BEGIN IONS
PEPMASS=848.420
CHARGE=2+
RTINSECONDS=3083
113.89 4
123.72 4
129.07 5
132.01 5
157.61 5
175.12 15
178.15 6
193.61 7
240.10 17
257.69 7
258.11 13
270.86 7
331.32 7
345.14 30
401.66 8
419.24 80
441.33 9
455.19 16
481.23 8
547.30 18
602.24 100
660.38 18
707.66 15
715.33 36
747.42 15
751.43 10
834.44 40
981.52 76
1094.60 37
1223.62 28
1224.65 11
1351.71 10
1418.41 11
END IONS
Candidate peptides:
1) (ac)-SQSQEIFSSLQPFR (prob. 99%)
Mods: acetylation on the N-terminus
Calculated monoisotopic mass: 1694.8264 Da
Bond coverage: 11 of 13
Protein: Protein PRRC2B (PRRC2B, Q5JSZ5)
Species: Homo sapiens
Measured neutral mass: 1694.825 Da
Order taken from the database: S1-Q2, P12-F13
Assigned peaks: y(1)+ (175.12), b(2)-H2O+ (240.10), b(2)+ (258.11), b(3)+ (345.14), y(3)+ (419.24), b(4)-H2O+ (455.19), y(4)+ (547.30), b(5)+ (602.24), y(5)+ (660.38), b(6)+ (715.33), y(6)+ (747.42), y(7)+ (834.44), y(8)+ (981.52), y(9)+ (1094.60), y(10)+ (1223.62), y(11)+ (1351.71)

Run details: The biological material was derived from Homo sapiens. Tandem mass spectra were obtained by HCD.